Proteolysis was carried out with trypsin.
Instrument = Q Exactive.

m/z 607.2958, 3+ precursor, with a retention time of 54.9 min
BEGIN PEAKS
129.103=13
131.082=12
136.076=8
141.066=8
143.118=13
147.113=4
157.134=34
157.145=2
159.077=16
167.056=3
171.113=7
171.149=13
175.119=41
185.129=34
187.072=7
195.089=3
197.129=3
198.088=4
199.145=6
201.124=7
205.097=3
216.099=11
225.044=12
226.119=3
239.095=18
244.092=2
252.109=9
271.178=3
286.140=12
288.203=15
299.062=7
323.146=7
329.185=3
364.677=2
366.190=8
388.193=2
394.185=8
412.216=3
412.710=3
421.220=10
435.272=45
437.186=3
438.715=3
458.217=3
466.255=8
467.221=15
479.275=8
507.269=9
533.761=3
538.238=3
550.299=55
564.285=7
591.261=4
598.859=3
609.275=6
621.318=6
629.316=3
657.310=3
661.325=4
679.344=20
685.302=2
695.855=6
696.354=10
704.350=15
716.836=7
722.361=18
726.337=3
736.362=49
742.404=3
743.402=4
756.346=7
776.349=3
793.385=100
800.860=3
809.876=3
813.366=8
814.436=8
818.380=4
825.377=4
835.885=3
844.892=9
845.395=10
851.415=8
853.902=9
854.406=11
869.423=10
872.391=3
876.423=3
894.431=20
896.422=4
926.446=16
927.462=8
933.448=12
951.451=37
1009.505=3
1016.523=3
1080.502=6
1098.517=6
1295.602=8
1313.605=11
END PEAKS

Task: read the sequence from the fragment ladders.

The neutral mass calculated from the precursor m/z 607.2958 and charge 3+ is 1818.866 Da.

Series: y; read from: C-terminus; start: water plus a proton (19.018):
y1 175.119: +156.101 = R
y2 288.203: +113.084 = L/I
y3 435.272: +147.069 = F
y4 550.299: +115.027 = D
y5 679.344: +129.045 = E
y6 736.362: +57.018 = G
y7 793.385: +57.023 = G
y8 894.431: +101.046 = T
y9 951.451: +57.020 = G
y10 1098.517: +147.066 = F
y? 1313.605: +215.088 = a gap (could be N + T, or Q + S, in either order)
Gap from the last y ion to MH+: 506.27 = a gap that this step does not resolve

With a proton (1.007) as the starting point, the b ladder from the N-terminus reads:
b2 185.129: +184.122 = a gap (could be A + L/I, in either order)
b? 507.269: +322.140 = a gap that this step does not resolve
b? 564.285: +57.016 = G
b? 621.318: +57.033 = G
b? 722.361: +101.043 = T
b? 869.423: +147.062 = F
b? 926.446: +57.023 = G

Putting the steps together: <gap 184.122><gap 322.140>GGTFGTGGEDFLR. This is not a full sequence. Any L could be I.

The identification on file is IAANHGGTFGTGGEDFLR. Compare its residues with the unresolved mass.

IA accounts for the 184.122 gap (calc. 184.121).
ANH accounts for the 322.140 gap (calc. 322.139).
Calculated mass 1818.865 Da; observed 1818.866 Da.

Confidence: 99%
Peak identities:
y1	175.119
y2	288.203
y3	435.272
y4	550.299
y5	679.344
y6	736.362
y7	793.385
y8	894.431
y9	951.451
y10	1098.517
y13	1313.605
y13(2+)	657.310
y16(2+)	818.380
y17(2+)	853.902
b2	185.129
b5	507.269
b6	564.285
b7	621.318
b8	722.361
b9	869.423
b10	926.446
y2-17	271.178
y5-18	661.325
y7-17	776.349
y7-18(2+)	388.193
y8-18	876.423
y8-18(2+)	438.715
y9-18	933.448
y9-18(2+)	467.221
y10-18	1080.502
y13-18	1295.602
y14-18(2+)	716.836
y16-17(2+)	809.876
y17-18(2+)	844.892
y17-17(2+)	845.395
b8-18	704.350
b9-18	851.415
b12-18(2+)	533.761
a2	157.134
a5	479.275
int(GT-28)	131.082
int(GT-18)	141.066
int(GT)	159.077
int(GE)	187.072
int(HG)	195.089
int(GGT-18)	198.088
int(FG)	205.097
int(GGT)	216.099
int(GGE)	244.092
int(NH)	252.109
int(ANH)	323.146
int(AANH)	394.185
y17(2+) 13C	854.406